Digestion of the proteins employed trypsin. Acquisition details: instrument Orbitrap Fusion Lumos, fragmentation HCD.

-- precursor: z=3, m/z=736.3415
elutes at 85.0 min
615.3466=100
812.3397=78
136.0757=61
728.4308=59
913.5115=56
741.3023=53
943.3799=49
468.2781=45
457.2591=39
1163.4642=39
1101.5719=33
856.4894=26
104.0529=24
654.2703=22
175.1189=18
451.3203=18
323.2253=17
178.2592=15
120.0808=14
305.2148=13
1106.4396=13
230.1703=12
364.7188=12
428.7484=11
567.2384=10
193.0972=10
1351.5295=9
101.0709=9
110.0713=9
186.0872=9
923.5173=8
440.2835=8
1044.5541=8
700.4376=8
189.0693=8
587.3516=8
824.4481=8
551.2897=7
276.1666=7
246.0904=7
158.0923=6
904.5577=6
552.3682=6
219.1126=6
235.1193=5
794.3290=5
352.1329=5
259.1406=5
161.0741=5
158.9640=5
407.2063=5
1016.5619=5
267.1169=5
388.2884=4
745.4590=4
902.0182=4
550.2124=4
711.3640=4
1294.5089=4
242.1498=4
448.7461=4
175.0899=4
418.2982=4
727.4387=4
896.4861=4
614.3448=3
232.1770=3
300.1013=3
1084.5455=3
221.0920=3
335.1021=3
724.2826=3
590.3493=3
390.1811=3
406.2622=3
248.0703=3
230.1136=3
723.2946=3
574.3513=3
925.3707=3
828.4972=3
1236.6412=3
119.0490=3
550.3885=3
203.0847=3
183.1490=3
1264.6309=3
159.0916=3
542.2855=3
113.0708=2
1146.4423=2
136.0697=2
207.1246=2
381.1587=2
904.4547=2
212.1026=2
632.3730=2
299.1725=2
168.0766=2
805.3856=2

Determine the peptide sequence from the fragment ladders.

Precursor (3+) at m/z 736.3415: neutral mass 2206.003 Da.

y series (read from the C-terminus; start 19.018, water plus a proton):
y1 175.1189: +156.1011 = R
y2 276.1666: +101.0477 = T
y3 407.2063: +131.0397 = M
y4 567.2384: +160.0321 = C(+57.02)
y5 654.2703: +87.0319 = S
y6 741.3023: +87.0320 = S
y7 812.3397: +71.0374 = A
y8 943.3799: +131.0402 = M
y9 1106.4396: +163.0597 = Y
y10 1163.4642: +57.0246 = G
y11 1294.5089: +131.0447 = M
y12 1351.5295: +57.0206 = G
Final y -> MH+: 855.48 = a stretch that the mass alone does not identify

The b ions, taken from the N-terminus, build up from a proton (1.007):
b1 468.2781: +467.2708 = Y with the terminal +304.21
b2 615.3466: +147.0685 = F
b3 728.4308: +113.0842 = L/I
b4 856.4894: +128.0586 = Q
b5 913.5115: +57.0221 = G
b6 1044.5541: +131.0426 = M
b7 1101.5719: +57.0178 = G
b8 1264.6309: +163.0590 = Y

Record: peptide (tmtpro)-YFLQGMGYMASSC(cam)MTR, matched; mass 2206.000 Da, calculated. The ladders do not distinguish L from I.

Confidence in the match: 99%
Peaks accounted for: y1 175.1189 | y2 276.1666 | y3 407.2063 | y4 567.2384 | y5 654.2703 | y6 741.3023 | y7 812.3397 | y8 943.3799 | y9 1106.4396 | y10 1163.4642 | y11 1294.5089 | y12 1351.5295 | b1 468.2781 | b2 615.3466 | b3 728.4308 | b4 856.4894 | b5 913.5115 | b6 1044.5541 | b7 1101.5719 | b8 1264.6309 | y1-17 158.0923 | y2-17 259.1406 | y3-17 390.1811 | y4-17 550.2124 | y6-18 723.2946 | y6-17 724.2826 | y7-18 794.3290 | y8-18 925.3707 | y10-17 1146.4423 | b5-17 896.4861 | b7-17 1084.5455 | a1 440.2835 | a2 587.3516 | a3 700.4376 | a4 828.4972 | a6 1016.5619 | a8 1236.6412 | int(GM-28) 161.0741 | int(MA-28) 175.0899 | int(QG) 186.0872 | int(GM) 189.0693 | int(GY-28) 193.0972 | int(MA) 203.0847 | int(GY) 221.0920 | int(LQ) 242.1498 | int(GMG) 246.0904 | int(SC(cam)) 248.0703 | int(LQG) 299.1725 | int(SSC(cam)) 335.1021 | int(MGY) 352.1329 | imm(Q) 101.0709 | imm(M) 104.0529 | imm(F) 120.0808 | imm(Y) 136.0757 | tag ion 305.2148